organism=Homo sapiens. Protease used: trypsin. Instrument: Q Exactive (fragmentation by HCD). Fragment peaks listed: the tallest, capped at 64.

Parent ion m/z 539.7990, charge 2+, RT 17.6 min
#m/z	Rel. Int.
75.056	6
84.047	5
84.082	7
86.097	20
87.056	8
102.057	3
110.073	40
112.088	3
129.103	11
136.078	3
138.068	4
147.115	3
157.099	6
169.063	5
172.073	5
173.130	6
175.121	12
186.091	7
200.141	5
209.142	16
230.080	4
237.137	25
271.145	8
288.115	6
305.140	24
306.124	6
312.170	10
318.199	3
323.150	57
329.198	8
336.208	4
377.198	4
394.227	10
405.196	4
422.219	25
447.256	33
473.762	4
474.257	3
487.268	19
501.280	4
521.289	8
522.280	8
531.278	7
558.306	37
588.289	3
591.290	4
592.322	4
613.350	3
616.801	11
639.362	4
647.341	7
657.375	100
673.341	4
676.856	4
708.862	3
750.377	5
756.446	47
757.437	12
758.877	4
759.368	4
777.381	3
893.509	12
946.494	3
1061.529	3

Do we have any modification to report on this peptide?
No, nothing to report.

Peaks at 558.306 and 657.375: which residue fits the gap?
The residue matching the gap of 99.069 is valine (V), residue mass 99.068.

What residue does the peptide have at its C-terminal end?
R = arginine.

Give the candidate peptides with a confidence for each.
GQHVVAGTPGR
Conf.: almost certain

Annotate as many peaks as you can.
y7 = 657.375, b3 = 323.150, y8 = 756.446, H immonium = 110.073, y6 = 558.306, y9++ = 447.256, b4 = 422.219, internal HV = 237.137, b3-H2O = 305.140, y5 = 487.268, internal HV-CO = 209.142, y9 = 893.509, y1 = 175.121, y3-NH3 = 312.170, a4 = 394.227, b5 = 521.289, y3 = 329.198, y6-NH3++ = 271.145, parent-NH3++ = 531.278, b2 = 186.091, b3-NH3 = 306.124, b2-NH3 = 169.063, Q-NH3 immonium = 84.047, b6 = 592.322, b4-NH3 = 405.196, internal HVV = 336.208, y7-H2O = 639.362, R-NH3 immonium = 112.088

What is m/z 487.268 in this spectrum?
m/z 487.268 = y5; the last 5 residues (GTPGR), charge 1+.

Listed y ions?
y1, y3, y5, y6, y7, y8 and y9.

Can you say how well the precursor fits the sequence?
With a calculated m/z of 539.7912, the error comes to +14.4 ppm.

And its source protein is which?
Eukaryotic initiation factor 4A-III (EIF4A3, P38919), residues 156 to 166.